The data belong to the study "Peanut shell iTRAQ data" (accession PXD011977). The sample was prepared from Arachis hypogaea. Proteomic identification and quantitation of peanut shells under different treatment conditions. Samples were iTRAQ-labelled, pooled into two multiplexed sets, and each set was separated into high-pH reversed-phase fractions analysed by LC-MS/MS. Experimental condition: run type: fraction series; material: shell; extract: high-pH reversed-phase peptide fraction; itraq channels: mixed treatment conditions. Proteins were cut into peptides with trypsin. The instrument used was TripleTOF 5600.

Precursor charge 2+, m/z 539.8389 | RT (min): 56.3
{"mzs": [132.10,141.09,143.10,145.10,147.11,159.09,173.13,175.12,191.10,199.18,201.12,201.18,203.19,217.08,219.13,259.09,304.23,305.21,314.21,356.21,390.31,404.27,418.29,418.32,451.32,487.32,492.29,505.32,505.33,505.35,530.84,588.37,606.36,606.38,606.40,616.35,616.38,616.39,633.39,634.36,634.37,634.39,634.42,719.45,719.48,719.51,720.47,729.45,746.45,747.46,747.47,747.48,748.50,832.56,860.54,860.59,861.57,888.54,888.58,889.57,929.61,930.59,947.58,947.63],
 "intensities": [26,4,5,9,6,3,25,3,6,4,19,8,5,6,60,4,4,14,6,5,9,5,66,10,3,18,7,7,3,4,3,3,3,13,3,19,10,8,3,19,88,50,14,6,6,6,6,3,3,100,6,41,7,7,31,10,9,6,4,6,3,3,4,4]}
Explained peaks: [(219.13, "y2 +SL"), (418.29, "b1 +[+304.2054]-I"), (505.33, "b2 +S"), (634.37, "b3 +E"), (747.46, "b4 +L"), (860.54, "b5 +L"), (947.58, "b6 +S"), (201.12, "y2-H2O"), (314.21, "y3-H2O"), (487.32, "b2-H2O"), (616.35, "b3-H2O"), (729.45, "b4-H2O"), (390.31, "a1"), (606.38, "a3"), (530.84, "prec-H2O++"), (217.08, "internal SE")]
Candidate peptides:
* [+304.2054]-ISELLSL [very low]
* [+304.2054]-LSELISI [very low]
* [+304.2054]-ISEIISL [very low]
Mass alone cannot separate the I and L versions.